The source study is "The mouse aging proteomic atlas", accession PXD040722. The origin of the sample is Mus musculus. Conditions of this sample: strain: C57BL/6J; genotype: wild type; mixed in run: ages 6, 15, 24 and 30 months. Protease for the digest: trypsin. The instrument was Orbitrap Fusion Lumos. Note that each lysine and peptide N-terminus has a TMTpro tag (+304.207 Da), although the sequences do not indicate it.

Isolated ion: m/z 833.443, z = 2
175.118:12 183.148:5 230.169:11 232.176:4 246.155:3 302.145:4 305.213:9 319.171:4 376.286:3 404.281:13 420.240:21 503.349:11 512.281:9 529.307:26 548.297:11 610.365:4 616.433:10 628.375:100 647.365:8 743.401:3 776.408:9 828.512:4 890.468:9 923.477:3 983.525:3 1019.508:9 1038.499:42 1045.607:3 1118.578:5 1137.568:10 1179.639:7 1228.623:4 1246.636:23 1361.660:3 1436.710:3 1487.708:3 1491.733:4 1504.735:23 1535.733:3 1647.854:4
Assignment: DQVEFDVPIGSR (99%)
Cleavages seen: 9 of 11; From protein: NADH dehydrogenase [ubiquinone] iron-sulfur protein 2, mitochondrial (Ndufs2, Q91WD5); Residues: 312-323; Organism: Mus musculus; Precursor neutral mass: 1664.871 Da; Specificity: one end was not made by the enzyme; Order not shown by the fragments: P8-I9, G10-S11
Annotated peaks:
- 175.118: y1
- 302.145: y3-NH3
- 305.213: tag ion
- 319.171: y3
- 420.240: b1
- 512.281: y5-NH3
- 529.307: y5
- 548.297: b2
- 610.365: y6-H2O
- 628.375: y6
- 647.365: b3
- 743.401: y7
- 776.408: b4
- 890.468: y8
- 923.477: b5
- 1019.508: y9
- 1038.499: b6
- 1118.578: y10
- 1137.568: b7
- 1228.623: y11-H2O
- 1246.636: y11